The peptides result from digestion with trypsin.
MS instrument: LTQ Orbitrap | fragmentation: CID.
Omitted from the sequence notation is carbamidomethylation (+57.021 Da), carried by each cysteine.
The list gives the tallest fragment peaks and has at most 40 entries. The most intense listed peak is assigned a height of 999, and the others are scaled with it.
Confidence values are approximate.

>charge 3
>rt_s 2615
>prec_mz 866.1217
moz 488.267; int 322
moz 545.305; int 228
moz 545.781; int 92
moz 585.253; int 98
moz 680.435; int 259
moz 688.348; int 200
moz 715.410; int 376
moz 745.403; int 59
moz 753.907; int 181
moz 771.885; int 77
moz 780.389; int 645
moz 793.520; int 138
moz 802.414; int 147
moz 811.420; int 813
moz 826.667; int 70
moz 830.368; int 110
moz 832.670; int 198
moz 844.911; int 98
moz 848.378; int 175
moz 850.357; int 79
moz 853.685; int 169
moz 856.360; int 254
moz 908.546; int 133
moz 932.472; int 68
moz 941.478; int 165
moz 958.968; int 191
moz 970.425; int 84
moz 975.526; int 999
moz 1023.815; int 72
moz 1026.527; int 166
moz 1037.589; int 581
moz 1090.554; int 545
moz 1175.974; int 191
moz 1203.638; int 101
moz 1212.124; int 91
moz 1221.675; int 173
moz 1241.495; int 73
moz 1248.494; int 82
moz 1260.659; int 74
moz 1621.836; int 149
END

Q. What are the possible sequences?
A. KPEILVLDEPSN[+0.9840]GLDPYGIQELR
Confidence in the match: very high, 98%

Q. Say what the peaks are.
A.
488.267  y8++
545.305  y4
545.781  y9++
585.253  internal-PSN[+0.9840]GLD
680.435  b6
688.348  y12++
715.410  y6
753.907  b14++
780.389  y14++
793.520  b7
802.414  b15-H2O++
811.420  b15++
844.911  y15++
908.546  b8
932.472  b17-H2O++
941.478  b17++
958.968  y17++
975.526  y8
1026.527  b19++
1037.589  b9
1090.554  y9
1203.638  y10
1221.675  b11
1260.659  y11
1621.836  b15

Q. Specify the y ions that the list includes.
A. y4, y6, y8, y9, y10, y11, y12, y14, y15 and y17.